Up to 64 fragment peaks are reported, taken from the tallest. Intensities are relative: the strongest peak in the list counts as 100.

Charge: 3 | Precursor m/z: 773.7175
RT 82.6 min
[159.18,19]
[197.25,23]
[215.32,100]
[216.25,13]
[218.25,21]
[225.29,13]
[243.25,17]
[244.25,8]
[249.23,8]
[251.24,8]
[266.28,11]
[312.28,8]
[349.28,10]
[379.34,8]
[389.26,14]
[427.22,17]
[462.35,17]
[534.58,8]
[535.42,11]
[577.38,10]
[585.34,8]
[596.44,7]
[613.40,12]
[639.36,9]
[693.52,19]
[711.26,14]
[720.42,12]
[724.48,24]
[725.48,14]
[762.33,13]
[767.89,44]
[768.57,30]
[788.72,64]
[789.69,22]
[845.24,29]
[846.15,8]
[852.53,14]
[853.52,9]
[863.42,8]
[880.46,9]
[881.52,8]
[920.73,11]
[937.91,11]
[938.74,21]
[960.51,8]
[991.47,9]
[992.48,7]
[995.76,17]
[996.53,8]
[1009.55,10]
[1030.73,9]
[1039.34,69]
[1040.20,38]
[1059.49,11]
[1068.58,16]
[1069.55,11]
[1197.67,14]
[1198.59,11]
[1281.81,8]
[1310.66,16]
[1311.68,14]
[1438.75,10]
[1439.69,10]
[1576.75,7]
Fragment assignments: W immonium = 159.18, a2 = 215.32, y2 = 218.25, b2-H2O = 225.29, b2 = 243.25, b3-H2O = 312.28, y3 = 349.28, b4-H2O = 427.22, y4 = 462.35, y5 = 577.38, b5-H2O = 613.40, y6 = 724.48, y6 M+1 = 725.48, prec-H2O(3+) = 767.89, y13(2+) = 788.72, y14(2+) = 845.24, y7 = 852.53, b7 = 881.52, b15-H2O(2+) = 920.73, y15(2+) = 937.91, b8-H2O = 991.47, y16(2+) = 995.76, b8 = 1009.55, y17(2+) = 1039.34, y9 = 1068.58, y9 M+1 = 1069.55, y10 = 1197.67, y10 M+1 = 1198.59, y11 = 1310.66, y11 M+1 = 1311.68, y12 = 1438.75
Proposed peptide: ELSDWIHQLESEKFDLMAK
Confidence in the match: near certain
Precursor mass error: +2.3 ppm; Intensity explained: 62%; Bond coverage: 15 of 18; Source protein: Troponin T, slow skeletal muscle (TNNT1, P13805); Position in protein: 225-243; Species: Homo sapiens; Observed mass: 2318.131 Da; Residues the ladder does not order: E1-L2, S11-E12, A18-K19

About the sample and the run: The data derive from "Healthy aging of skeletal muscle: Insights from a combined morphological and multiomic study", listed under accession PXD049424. Taxon: Homo sapiens. Sample details: material: skeletal muscle biopsy; clinical group: healthy (no neuromuscular disorder); extract: whole tissue protein lysate, tryptic digest. Proteolytic enzyme: trypsin. Tandem mass spectra were obtained on Orbitrap Fusion Lumos by means of HCD fragmentation. The fragment scans are low resolution (about ±0.5 m/z).